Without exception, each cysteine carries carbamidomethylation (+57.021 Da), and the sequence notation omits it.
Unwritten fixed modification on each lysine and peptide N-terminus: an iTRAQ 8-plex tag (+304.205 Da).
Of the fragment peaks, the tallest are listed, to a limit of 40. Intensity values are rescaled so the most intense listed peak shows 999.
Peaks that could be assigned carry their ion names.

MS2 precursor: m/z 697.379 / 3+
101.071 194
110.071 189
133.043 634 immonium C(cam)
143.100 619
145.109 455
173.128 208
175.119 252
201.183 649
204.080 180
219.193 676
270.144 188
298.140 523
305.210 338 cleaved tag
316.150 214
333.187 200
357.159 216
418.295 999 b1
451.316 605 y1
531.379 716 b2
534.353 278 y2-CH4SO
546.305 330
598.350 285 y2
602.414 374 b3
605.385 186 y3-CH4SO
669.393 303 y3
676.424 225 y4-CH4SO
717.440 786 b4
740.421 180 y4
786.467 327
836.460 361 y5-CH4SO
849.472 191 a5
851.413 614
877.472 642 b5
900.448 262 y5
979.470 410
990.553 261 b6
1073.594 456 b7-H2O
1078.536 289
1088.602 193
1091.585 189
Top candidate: LLADCITVCAAM[Oxidation]K
Conf.: 99%
Chemical formula: C75[13C]14H156N22[15N]2O26S3; Matched intensity: 53%; Bond coverage: 11 of 12; Order taken from the database: T7-V8

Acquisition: Digest: trypsin. Run on Q Exactive.